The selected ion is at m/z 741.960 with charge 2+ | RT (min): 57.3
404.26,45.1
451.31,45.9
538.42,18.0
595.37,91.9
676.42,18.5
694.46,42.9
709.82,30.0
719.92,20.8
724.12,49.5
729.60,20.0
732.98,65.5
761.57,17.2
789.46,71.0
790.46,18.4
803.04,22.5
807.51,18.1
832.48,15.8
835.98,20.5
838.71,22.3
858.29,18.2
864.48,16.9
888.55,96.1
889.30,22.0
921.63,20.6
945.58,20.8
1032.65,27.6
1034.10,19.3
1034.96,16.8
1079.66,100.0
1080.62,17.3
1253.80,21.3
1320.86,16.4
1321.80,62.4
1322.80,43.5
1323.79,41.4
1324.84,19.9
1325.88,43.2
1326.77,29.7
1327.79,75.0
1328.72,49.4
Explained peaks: 451.31 y1 +K[+304.2071], 538.42 y2 +S, 595.37 y3 +G, 694.46 y4 +V, 807.51 y5 +I, 864.48 y6 +G, 921.63 y7 +G, 1079.66 y9 +GT, 404.26 b1 +[+304.2071]-V, 676.42 b5, 789.46 b6 +I, 888.55 b7 +V, 945.58 b8 +G, 1032.65 b9 +S, 732.98 precursor-H2O^2+, 1080.62 y9 13C
Ranking:
  [+304.2071]-VGTGGIVGSK[+304.2071] (high, 99%)
Mods: a TMTpro tag on the N-terminus and a TMTpro tag on K10
Formula: C53[13C]14H117N13[15N]4O19
Theoretical neutral mass: 1481.9063 Da
Bond coverage: 8 of 9
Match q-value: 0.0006
Order not fixed by the main ion series: G2-T3

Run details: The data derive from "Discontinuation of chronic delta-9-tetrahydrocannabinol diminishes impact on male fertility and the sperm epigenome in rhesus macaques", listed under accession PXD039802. This sample is of Macaca mulatta origin. Conditions of this sample: run type: fraction series; material: seminal fluid; mixed conditions: pre-THC, moderate THC, heavy THC and post-discontinuation samples plus pooled reference. The proteins underwent trypsin digestion. Tandem mass spectra were obtained on Orbitrap Fusion. Fragment masses are of low resolution, good to about 0.5 m/z.